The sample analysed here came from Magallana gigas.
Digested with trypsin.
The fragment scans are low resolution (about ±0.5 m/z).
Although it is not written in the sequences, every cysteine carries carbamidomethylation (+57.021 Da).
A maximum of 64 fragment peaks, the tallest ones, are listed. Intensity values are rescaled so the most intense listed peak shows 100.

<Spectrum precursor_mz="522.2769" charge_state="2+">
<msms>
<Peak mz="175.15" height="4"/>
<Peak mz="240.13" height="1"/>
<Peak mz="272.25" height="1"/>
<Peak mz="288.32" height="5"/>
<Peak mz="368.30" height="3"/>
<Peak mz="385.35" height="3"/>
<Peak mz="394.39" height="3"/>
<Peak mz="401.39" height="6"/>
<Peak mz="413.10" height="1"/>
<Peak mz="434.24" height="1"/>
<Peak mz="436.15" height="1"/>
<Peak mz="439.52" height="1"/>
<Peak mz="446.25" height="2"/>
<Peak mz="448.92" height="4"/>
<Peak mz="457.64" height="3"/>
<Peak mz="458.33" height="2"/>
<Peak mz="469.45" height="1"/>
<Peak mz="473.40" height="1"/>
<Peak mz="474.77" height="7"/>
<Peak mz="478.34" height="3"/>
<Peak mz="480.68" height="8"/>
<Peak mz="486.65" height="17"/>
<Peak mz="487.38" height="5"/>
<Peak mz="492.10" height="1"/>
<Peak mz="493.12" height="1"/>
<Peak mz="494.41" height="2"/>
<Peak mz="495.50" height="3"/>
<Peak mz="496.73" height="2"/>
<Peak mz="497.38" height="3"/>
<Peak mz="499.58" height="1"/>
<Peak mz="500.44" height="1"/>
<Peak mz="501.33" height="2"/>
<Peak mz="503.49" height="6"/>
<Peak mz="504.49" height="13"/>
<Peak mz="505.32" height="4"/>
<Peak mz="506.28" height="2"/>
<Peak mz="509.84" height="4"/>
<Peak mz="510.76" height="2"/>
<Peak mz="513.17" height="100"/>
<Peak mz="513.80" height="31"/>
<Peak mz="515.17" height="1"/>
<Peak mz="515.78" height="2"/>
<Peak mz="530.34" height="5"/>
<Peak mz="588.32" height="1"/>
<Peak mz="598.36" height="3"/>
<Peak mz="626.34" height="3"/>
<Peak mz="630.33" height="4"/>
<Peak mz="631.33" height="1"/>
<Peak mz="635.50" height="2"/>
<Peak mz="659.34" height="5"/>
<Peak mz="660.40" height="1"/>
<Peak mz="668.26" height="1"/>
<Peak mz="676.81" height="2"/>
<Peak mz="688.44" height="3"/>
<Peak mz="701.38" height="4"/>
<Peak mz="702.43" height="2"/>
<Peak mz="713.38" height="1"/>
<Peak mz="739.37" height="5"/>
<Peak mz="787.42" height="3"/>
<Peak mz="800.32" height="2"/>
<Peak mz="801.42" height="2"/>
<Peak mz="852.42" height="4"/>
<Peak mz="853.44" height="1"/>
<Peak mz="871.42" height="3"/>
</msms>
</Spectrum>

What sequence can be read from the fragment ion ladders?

The precursor has m/z 522.2769 and charge 2+, which gives a neutral mass of 1042.539 Da.

The y series is read from the C-terminus and starts from water plus a proton (19.018):
y1 175.15: +156.13 = R
y2 288.32: +113.17 = L/I
y3 401.39: +113.07 = L/I
y4 530.34: +128.95 = E
y5 659.34: +129.00 = E
y6 787.42: +128.08 = K/Q
Beyond the last y ion, up to the whole peptide (MH+): 256.13 = a gap consistent with K/Q + K/Q

Result: [256.13 Da](K/Q)EELLR, incomplete where a mass is shown. L stands for leucine or isoleucine, which have the same mass.

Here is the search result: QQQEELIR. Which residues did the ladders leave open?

The gap of 256.13 is QQ, calculated 256.117.
Total: 1042.541 Da calculated, 1042.539 Da from the precursor.

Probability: 0.99
Assigned peaks: 175.15 = y1 | 288.32 = y2 | 401.39 = y3 | 530.34 = y4 | 659.34 = y5 | 787.42 = y6 | 394.39 = y6++ | 458.33 = y7++ | 368.30 = b3-NH3 | 626.34 = b5-NH3 | 739.37 = b6-NH3 | 852.42 = b7-NH3 | 513.17 = p-H2O++ | 660.40 = y5 isotope | 853.44 = b7-NH3 isotope